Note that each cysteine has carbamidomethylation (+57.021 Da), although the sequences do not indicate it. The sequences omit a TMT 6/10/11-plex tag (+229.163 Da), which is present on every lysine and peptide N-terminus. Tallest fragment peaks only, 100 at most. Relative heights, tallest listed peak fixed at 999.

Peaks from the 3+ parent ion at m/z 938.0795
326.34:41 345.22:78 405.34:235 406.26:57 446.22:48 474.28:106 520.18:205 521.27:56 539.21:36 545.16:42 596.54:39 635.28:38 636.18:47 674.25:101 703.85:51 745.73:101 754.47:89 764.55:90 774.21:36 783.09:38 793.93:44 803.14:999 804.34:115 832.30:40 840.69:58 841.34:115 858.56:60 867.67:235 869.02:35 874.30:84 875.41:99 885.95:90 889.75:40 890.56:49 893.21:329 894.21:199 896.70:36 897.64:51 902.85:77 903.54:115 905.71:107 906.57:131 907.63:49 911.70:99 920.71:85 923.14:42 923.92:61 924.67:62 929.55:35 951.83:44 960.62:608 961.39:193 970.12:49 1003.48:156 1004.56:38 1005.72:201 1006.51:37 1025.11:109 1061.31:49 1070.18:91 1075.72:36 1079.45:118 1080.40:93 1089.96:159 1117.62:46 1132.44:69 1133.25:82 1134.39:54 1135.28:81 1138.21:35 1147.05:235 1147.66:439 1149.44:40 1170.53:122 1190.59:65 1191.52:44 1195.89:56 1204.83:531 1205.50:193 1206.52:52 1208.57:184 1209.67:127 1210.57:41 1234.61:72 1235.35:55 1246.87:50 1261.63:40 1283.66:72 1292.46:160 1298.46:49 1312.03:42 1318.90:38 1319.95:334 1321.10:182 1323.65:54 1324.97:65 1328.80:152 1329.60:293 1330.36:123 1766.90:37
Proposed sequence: DEAEEAEEKDEADEEDDTER (near certain)
Modified residues: only the fixed ones | Backbone bonds with an ion: 18 of 19 | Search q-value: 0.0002 | Protein match: Nucleolar protein 1 (PAPYR_1303, A0ABQ8UXL4) | Taxon: Paratrimastix pyriformis | Order taken from the database: T18-E19
Fragment matches:
y3	405.34
y4	520.18
y5	635.28
y7	893.21
y9	1079.45
y10	1208.57
y11	1323.65
y12 2+	841.34
y13 2+	905.71
y14 2+	970.12
y15 2+	1005.72
y16 2+	1070.18
y19 2+	1234.61
b1	345.22
b2	474.28
b3	545.16
b4	674.25
b6	874.30
b7	1003.48
b8	1132.44
b9 2+	745.73
b10 2+	803.14
b11 2+	867.67
b12 2+	902.85
b13 2+	960.62
b14 2+	1025.11
b15 2+	1089.96
b16 2+	1147.05
b17 2+	1204.83
b19 2+	1319.95
y7-H2O	875.41
a2	446.22
y3 M+1	406.26
y4 M+1	521.27
y7 M+1	894.21
b7 M+1	1004.56
y9 M+1	1080.40
y10 M+1	1209.67

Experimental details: The sample was taken from Paratrimastix pyriformis. Proteins were proteolysed with trypsin. Instrument: Orbitrap Fusion; fragmentation: CID. Low-resolution MS/MS; allow 0.5 m/z on fragment masses.